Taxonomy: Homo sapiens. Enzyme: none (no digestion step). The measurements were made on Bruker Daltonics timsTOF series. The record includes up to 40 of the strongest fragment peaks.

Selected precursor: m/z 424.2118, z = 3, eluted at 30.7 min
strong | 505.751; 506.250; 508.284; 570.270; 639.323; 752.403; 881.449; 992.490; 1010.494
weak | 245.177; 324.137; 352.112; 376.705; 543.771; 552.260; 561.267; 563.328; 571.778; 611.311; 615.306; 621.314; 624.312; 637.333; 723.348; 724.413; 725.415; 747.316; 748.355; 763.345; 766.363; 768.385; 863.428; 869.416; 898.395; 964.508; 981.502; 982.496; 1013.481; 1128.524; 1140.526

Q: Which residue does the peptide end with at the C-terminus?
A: It is leucine or isoleucine (L/I).

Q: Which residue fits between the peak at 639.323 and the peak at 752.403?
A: gap=113.080; residue=leucine or isoleucine (L/I); residue mass=113.084

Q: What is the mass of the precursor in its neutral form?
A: 1269.614 Da, which is the difference m/z − 1.00728 multiplied by 3.

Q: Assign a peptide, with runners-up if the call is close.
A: KEHLMLEEEL (99%)

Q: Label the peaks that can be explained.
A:
b6++ 376.71
b8++ 505.75
b8++ M+1 506.25
b4+ 508.28
b9-H2O++ 561.27
b9++ 570.27
y9++ 571.78
b5-H2O+ 621.31
b5+ 639.32
a6+ 724.41
b6+ 752.40
y6+ 763.35
b7-H2O+ 863.43
b7+ 881.45
a8+ 982.50
b8-H2O+ 992.49
b8+ 1010.49
y8+ 1013.48

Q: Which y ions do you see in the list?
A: y6, y8 and y9.

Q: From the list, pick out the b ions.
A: b4, b5, b6, b7, b8 and b9.